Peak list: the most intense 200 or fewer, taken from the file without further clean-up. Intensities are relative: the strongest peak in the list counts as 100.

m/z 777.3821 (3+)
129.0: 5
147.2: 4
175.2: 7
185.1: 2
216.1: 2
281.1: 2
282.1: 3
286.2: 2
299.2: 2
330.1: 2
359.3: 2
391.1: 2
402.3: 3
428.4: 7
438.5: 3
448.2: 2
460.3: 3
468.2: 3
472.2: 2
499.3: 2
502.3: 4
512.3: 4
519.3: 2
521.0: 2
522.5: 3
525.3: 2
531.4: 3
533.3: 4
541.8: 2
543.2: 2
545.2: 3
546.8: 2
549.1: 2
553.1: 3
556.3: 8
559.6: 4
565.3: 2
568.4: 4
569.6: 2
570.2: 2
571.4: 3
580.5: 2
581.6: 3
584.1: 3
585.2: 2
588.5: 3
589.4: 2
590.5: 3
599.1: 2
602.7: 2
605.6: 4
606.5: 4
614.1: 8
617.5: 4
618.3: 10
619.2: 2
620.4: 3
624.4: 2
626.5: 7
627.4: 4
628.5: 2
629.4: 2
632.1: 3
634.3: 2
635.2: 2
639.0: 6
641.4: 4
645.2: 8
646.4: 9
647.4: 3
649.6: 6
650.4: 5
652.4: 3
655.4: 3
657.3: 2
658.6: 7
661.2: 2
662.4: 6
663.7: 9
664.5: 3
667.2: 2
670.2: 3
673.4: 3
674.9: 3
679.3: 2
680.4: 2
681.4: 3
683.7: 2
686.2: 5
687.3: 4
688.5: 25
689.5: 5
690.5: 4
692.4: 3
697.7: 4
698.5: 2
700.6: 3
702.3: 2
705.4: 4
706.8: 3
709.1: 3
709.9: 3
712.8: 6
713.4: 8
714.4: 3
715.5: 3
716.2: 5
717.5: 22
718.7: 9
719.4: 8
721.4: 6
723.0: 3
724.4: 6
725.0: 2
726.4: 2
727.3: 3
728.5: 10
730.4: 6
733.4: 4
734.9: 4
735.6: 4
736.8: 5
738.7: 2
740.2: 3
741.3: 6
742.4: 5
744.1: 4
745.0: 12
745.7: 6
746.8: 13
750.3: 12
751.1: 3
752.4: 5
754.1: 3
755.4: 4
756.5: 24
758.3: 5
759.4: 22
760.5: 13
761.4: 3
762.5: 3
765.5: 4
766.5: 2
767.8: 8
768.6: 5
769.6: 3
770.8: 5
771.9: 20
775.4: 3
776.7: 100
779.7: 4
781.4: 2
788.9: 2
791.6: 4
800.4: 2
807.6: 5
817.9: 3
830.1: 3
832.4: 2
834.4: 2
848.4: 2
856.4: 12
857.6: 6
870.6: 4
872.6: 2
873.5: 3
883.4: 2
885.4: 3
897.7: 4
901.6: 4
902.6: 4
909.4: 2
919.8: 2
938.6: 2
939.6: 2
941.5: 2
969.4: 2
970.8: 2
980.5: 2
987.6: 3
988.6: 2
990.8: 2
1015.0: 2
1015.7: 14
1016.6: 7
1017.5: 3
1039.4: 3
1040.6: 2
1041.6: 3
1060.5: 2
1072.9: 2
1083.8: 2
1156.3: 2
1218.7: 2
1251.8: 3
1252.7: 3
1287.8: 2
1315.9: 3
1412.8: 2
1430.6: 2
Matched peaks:
ion	m/z
y1 +R	175.2
y4 +QSE	519.3
y5 +V	618.3
y6 +T	719.4
y7 +H	856.4
y14^2	807.6
b5	533.3
b6 +L	646.4
b7 +A	717.5
b7^2	359.3
b9 +PS	901.6
b10 +N	1015.7
y2-H2O	286.2
y6-NH3	702.3
y13-NH3^2 or y13-H2O^2	750.3
y5+i	619.2
b6+i	647.4
b7+i	718.7
y7+i	857.6
b10+i	1016.6
Match: RYAAALAPSNPNTM(+15.99)HTVQSER
Certainty: 0.99
Formula: C97H156N32O33S
Monoisotopic mass: 2329.1233 Da
Precursor mass error: +0.5 ppm
Source protein: Sjogren's syndrome/scleroderma autoantigen 1 (Autoantigen p27) protein (TGME49_212260, S8GEK6)
Species: Toxoplasma gondii
Observed mass: 2329.124 Da
Order not shown by the fragments: R1-A5, P8-S9, P11-M14, Q18-E20

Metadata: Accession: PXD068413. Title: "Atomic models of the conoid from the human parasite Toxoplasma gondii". Sample organism: Toxoplasma gondii. Digested with trypsin. The mass spectrometer used for acquisition was Orbitrap Eclipse. Fragments were measured at unit resolution, so match them within 0.5 m/z.